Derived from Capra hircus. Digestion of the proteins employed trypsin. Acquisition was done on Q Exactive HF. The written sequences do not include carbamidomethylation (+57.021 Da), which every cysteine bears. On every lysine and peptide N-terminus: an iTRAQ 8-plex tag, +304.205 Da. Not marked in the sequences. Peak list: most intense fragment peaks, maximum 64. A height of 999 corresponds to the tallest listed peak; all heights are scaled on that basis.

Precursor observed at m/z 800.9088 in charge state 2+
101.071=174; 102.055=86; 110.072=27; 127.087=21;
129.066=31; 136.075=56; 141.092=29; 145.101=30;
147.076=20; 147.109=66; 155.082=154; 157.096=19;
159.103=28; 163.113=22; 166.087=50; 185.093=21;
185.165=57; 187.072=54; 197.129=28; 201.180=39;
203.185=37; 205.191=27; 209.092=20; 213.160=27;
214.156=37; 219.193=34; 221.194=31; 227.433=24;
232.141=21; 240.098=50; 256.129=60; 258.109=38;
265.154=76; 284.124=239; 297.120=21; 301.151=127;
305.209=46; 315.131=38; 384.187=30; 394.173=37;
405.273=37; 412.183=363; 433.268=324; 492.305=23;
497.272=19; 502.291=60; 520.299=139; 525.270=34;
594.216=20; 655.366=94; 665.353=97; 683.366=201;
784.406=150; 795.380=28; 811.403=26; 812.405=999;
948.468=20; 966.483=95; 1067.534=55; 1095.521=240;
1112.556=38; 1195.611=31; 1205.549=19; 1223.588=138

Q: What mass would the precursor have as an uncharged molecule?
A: 1599.803 Da = 2 × (m/z − 1.00728).

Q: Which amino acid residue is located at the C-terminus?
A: Residue: phenylalanine (F).

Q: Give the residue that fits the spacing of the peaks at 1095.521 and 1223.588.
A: They sit 128.067 apart, and that matches glutamine (Q) (residue mass 128.059).

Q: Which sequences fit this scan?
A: QSYEPGEQIVF - almost certain

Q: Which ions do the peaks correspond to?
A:
- imm(Q), 101.07
- imm(E), 102.06
- internal PG-28, 127.09
- imm(Y), 136.08
- internal PG, 155.08
- y1, 166.09
- internal IV-28, 185.17
- internal GE, 187.07
- internal IV, 213.16
- internal EQ-18, 240.10
- internal EQ, 258.11
- y2, 265.15
- internal EPG, 284.12
- internal GEQ-18, 297.12
- internal GEQ, 315.13
- a1, 405.27
- internal PGEQ, 412.18
- b1, 433.27
- a2, 492.31
- b2-18, 502.29
- b2, 520.30
- internal PGEQI, 525.27
- a3, 655.37
- b3-18, 665.35
- b3, 683.37
- b4-17, 795.38
- b4, 812.41
- b6-18, 948.47
- b6, 966.48
- a7, 1067.53
- b7, 1095.52
- b8, 1223.59